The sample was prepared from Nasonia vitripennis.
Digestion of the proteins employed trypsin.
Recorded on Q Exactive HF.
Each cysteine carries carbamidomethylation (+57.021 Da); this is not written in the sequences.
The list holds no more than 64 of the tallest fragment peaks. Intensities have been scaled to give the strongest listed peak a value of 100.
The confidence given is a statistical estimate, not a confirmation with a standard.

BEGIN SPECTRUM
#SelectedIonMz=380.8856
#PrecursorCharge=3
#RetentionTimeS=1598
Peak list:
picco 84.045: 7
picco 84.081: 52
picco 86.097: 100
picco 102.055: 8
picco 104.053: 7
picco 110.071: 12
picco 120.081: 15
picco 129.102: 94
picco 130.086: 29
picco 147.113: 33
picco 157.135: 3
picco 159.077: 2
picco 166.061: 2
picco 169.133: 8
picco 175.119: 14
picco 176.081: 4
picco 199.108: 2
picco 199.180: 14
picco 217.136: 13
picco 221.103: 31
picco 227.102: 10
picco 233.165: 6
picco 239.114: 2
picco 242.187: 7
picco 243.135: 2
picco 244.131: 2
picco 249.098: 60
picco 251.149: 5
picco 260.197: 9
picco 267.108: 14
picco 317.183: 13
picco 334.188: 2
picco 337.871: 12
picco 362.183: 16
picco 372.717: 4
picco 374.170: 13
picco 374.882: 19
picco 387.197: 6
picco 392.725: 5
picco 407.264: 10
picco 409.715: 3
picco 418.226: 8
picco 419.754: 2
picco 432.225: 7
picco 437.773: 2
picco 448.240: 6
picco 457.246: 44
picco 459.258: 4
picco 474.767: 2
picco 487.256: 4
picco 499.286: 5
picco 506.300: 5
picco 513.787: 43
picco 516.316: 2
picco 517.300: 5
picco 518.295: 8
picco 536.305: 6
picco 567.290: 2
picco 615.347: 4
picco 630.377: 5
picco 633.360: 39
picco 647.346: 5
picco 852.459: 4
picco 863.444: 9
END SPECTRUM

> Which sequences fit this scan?
EHLKPEFIK
P(correct): 99%
Not ruled out: nothing close

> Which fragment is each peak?
y1 = 147.113 | y2 = 260.197 | y3 = 407.264 | y4 = 536.305 | y5 = 633.360 | y5(2+) = 317.183 | y7(2+) = 437.773 | y8(2+) = 506.300 | y8(3+) = 337.871 | b2 = 267.108 | y1-18 = 129.102 | y1-17 = 130.086 | y2-18 = 242.187 | y4-18 = 518.295 | y5-18 = 615.347 | y6-17(2+) = 372.717 | b2-18 = 249.098 | b3-18 = 362.183 | b7-18 = 863.444 | b7-18(2+) = 432.225 | a1 = 102.055 | a2 = 239.114 | precursor-18(3+) = 374.882 | PE-28 internal = 199.108 | PE internal = 227.102 | HL internal = 251.149 | PEF internal = 374.170 | PEFI internal = 487.256 | immonium E-18 = 84.045 | immonium K-17 = 84.081 | immonium L/I = 86.097 | immonium H = 110.071 | immonium F = 120.081